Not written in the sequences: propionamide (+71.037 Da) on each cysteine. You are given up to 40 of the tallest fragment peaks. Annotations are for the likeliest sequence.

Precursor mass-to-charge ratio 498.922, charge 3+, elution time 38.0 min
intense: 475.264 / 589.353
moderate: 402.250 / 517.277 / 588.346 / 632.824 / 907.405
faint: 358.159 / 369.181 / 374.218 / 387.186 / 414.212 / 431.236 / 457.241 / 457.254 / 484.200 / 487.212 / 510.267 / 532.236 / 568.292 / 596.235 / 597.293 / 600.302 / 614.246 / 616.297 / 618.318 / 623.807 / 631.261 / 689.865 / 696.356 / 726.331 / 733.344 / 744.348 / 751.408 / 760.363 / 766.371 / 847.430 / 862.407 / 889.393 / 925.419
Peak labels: 358.159 (EID internal) | 369.181 (b3-H2O) | 374.218 (y3) | 387.186 (b3) | 457.254 (y4-H2O) | 475.264 (y4) | 588.346 (y5) | 597.293 (b5-H2O) | 616.297 (b10-H2O²⁺) | 726.331 (b6-H2O) | 744.348 (b6) | 751.408 (y6) | 889.393 (b7-H2O) | 907.405 (b7)
Candidate: EKEIDEYITQAR (good, 90%)
Calculated monoisotopic mass: 1493.7362 Da | Backbone bonds with an ion: 5 of 11 | Protein match: Receptor expression-enhancing protein 2 (REEP2, Q9BRK0) | Residues: 100-111 | Stretches of unproven order: E1-E3, I4-E6, Q10-R12

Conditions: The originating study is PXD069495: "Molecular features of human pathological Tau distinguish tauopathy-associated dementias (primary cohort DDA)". Species sampled: Homo sapiens. Experimental condition: material: cerebral cortex; clinical group: chronic traumatic encephalopathy; extract: sarkosyl-insoluble fraction. Protein digestion was performed with trypsin. Spectrometer: timsTOF Pro.